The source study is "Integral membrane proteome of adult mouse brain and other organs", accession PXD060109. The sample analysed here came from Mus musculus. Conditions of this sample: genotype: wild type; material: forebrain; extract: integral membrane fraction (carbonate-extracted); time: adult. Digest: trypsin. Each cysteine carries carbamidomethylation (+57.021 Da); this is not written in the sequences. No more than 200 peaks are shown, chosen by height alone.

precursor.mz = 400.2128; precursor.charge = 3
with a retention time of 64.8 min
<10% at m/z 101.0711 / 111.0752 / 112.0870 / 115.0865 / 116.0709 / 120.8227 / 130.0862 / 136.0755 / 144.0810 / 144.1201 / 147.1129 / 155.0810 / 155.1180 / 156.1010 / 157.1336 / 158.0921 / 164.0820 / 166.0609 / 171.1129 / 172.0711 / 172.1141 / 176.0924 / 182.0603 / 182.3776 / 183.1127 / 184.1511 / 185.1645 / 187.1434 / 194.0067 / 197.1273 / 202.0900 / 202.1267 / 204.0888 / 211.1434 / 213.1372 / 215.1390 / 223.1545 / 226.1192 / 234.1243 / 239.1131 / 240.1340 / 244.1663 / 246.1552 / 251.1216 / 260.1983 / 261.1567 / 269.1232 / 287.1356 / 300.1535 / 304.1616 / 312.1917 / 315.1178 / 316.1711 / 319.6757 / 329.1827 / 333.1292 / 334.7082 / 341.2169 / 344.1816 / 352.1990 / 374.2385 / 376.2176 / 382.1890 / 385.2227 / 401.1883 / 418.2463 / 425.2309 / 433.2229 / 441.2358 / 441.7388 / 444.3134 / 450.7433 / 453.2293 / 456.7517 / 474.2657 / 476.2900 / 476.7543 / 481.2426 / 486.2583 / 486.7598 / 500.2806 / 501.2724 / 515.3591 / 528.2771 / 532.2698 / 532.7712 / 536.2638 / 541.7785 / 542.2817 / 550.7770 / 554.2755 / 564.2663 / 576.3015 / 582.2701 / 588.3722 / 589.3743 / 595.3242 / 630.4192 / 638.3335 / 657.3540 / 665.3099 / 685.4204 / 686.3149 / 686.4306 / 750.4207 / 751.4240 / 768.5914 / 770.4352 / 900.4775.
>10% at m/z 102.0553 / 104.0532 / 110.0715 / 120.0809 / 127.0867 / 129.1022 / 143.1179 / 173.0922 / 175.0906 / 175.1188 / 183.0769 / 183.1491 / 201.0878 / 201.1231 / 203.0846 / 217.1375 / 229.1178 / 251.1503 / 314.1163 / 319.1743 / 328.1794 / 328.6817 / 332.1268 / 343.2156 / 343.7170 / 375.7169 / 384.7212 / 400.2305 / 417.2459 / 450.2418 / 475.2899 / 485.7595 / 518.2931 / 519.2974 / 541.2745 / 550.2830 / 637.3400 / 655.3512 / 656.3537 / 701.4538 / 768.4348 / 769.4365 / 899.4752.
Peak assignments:
- y1 +R, 175.1188
- y2 +E, 304.1616
- y3 +L, 417.2459
- y4 +T, 518.2931
- y5 +H, 655.3512
- y5²⁺, 328.1794
- y6 +L, 768.4348
- y6²⁺, 384.7212
- y7 +M, 899.4752
- y7²⁺, 450.2418
- y8²⁺ +A, 485.7595
- y9²⁺ +E, 550.2830
- b2 +VE, 229.1178
- b3 +A, 300.1535
- y1-NH3, 158.0921
- y2-NH3, 287.1356
- y4-H2O, 500.2806
- y5-H2O, 637.3400
- y5-H2O²⁺, 319.1743
- y6-H2O, 750.4207
- y6-H2O²⁺, 375.7169
- y7-H2O²⁺, 441.2358
- y8-H2O²⁺, 476.7543
- y9-H2O²⁺, 541.2745
- a2, 201.1231
- int(EA-CO), 173.0922
- int(AM-CO), 175.0906
- int(EA-H2O), 183.0769
- int(TL-CO), 187.1434
- int(TL-H2O), 197.1273
- int(EA), 201.0878
- int(AM), 203.0846
- int(TL), 215.1390
- int(LH-CO), 223.1545
- int(HT), 239.1131
- int(LH), 251.1503
- int(EAM-H2O), 314.1163
- int(AML), 316.1711
- int(EAM), 332.1268
- int(TLE), 344.1816
- int(LHT), 352.1990
- int(MLH), 382.1890
- int(AMLH), 453.2293
- int(HTLE), 481.2426
- Imm-E, 102.0553
- Imm-M, 104.0532
- Imm-H, 110.0715
- Imm-R-NH3, 112.0870
- Imm-H 13C, 111.0752
- int(AM-CO) 13C, 176.0924
- int(EA) 13C, 202.0900
- a2 13C, 202.1267
- int(AM) 13C, 204.0888
- int(EAM-H2O) 13C, 315.1178
- y5-H2O²⁺ 13C, 319.6757
- y5²⁺ 13C, 328.6817
- y5²⁺ 13C2, 329.1827
- int(EAM) 13C, 333.1292
- y6-H2O²⁺ 13C, 376.2176
- y6²⁺ 13C, 385.2227
- y3 13C, 418.2463
- y7-H2O²⁺ 13C, 441.7388
- y7²⁺ 13C, 450.7433
- y8²⁺ 13C, 486.2583
- y8²⁺ 13C2, 486.7598
- y4 13C, 519.2974
- y9-H2O²⁺ 13C, 541.7785
- y9-H2O²⁺ 13C2, 542.2817
- y5 13C, 656.3537
- y5 13C2, 657.3540
- y6-H2O 13C, 751.4240
- y6 13C, 769.4365
- y6 13C2, 770.4352
- y7 13C, 900.4775
Best match: VEAMLHTLER (very strong, 99%)
Mods: none; Mass error: -0.9 ppm; Backbone bonds with an ion: 9 of 9; Taxon: Mus musculus; Observed mass: 1197.617 Da; Order not shown by the fragments: none